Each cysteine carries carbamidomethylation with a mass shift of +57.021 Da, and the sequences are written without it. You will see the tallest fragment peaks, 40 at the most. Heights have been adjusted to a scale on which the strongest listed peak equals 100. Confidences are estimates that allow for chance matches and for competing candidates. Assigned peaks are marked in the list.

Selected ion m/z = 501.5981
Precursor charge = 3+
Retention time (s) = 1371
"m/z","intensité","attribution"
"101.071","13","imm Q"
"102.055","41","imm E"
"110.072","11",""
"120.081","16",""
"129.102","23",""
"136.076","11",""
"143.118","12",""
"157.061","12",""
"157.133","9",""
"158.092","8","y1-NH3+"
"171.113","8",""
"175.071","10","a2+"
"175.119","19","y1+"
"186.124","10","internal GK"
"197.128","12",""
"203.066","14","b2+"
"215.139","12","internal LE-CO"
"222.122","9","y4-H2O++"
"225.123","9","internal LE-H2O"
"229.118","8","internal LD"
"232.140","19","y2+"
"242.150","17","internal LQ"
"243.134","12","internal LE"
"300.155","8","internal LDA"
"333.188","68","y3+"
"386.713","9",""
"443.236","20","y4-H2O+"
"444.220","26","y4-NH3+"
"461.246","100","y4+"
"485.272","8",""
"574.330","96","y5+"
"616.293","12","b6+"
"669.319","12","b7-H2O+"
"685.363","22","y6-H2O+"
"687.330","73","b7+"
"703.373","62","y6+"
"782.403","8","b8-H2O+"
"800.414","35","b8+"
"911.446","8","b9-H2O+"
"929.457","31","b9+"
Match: SDGKLDALELQTGR
Match confidence: 99%
Calculated mass: 1501.7736 Da
Mass error: -0.8 ppm
Explained intensity: 86%
Backbone bonds with an ion: 9 of 13
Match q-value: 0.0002
Organism: Legionella pneumophila
Order taken from the database: S1-D2, G3-D6

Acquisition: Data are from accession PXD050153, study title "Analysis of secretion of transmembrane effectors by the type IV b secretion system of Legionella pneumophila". The sample is from Legionella pneumophila. Proteins were subjected to digestion with trypsin. Acquisition details: instrument Q Exactive, fragmentation HCD.